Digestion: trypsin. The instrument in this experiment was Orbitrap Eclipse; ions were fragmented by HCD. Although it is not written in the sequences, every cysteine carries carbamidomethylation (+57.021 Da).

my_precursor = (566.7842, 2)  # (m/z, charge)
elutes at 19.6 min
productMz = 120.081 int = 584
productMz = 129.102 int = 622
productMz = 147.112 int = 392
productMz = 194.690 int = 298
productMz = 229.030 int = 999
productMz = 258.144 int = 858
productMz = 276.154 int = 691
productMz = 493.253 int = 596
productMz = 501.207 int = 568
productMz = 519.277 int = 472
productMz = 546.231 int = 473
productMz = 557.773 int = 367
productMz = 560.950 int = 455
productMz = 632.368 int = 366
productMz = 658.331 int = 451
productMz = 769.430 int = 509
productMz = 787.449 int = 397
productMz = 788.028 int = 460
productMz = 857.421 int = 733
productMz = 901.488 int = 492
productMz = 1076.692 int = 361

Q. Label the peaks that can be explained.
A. imm F 120.081, y1-H2O 129.102, y1 147.112, y2-H2O 258.144, y2 276.154, y8^2 493.253, b4 501.207, y4 519.277, parent-H2O^2 557.773, y5 632.368, y6 769.430, b7 857.421

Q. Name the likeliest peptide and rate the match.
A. FSEHIKDEK (confidence 0.99)

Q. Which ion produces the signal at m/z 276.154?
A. The ion observed at m/z 276.154 is y2. It represents the last 2 residues (EK), charge 1+.

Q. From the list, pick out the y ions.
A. y1, y2, y4, y5, y6 and y8.